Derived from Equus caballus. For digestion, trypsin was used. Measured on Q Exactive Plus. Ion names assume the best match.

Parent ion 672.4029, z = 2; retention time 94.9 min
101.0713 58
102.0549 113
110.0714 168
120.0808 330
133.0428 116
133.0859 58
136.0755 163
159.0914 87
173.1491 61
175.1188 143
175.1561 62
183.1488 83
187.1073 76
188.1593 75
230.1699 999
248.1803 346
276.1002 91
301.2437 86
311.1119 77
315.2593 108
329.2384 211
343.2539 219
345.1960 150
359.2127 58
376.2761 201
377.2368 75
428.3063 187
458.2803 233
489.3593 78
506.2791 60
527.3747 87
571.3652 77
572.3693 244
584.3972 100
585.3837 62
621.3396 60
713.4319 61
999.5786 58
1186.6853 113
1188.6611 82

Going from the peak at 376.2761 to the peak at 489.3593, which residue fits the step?
That is a gap of 113.0832, so it matches leucine or isoleucine (L/I) (residue mass 113.0841).

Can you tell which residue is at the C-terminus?
Lysine [K].

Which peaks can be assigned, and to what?
| m/z | ion |
|---|---|
| 120.08 | imm(F) |
| 136.08 | imm(Y) |
| 230.17 | whole tag |
| 345.20 | b1 |
| 376.28 | y1 |
| 458.28 | b2 |
| 489.36 | y2 |
| 621.34 | b3 |

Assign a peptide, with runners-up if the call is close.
{"[+229.1629]-DIYSFLK[+229.1629]": "95%"}